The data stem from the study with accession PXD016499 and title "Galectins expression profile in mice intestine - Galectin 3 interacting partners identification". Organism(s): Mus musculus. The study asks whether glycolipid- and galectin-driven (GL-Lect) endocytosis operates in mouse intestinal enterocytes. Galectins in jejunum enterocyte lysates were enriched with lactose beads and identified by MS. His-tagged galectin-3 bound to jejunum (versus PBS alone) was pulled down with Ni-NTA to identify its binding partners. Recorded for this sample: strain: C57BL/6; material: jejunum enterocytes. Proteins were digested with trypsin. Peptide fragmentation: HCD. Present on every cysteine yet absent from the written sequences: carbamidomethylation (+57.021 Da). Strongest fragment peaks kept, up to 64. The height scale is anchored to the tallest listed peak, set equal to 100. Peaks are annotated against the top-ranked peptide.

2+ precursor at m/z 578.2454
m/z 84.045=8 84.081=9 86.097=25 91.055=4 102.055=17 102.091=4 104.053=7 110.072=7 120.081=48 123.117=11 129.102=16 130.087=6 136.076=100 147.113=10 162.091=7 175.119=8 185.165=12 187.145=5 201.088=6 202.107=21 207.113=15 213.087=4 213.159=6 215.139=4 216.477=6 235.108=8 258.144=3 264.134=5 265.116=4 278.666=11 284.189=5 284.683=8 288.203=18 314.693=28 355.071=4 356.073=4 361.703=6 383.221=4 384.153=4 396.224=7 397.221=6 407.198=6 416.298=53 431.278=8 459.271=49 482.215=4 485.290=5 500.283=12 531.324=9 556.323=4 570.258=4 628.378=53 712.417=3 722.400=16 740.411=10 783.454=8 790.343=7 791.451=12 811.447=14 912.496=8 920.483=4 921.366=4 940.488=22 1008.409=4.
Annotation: 147.113: y1 +K | 407.198: y3 +ME | 570.258: y4 +Y | 790.343: y6 +GY | 1008.409: y8 +SM | 235.108: b2 +FS | 129.102: y1-H2O | 130.087: y1-NH3 | 258.144: y2-H2O | 207.113: a2 | 384.153: internal-GYY | 84.045: Imm-E-H2O | 84.081: Imm-K-NH3 | 102.055: Imm-E | 104.053: Imm-M | 120.081: Imm-F | 136.076: Imm-Y
Peptide call: FSMGYYMEK
Confidence: very strong
Chemical formula: C53H74N10O15S2 | Precursor error: -1.2 ppm | Bond coverage: 6 of 8 | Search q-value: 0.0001 | Protein's organism: Mus musculus | Precursor neutral mass: 1154.476 Da | Order not shown by the fragments: G4-Y5, M7-E8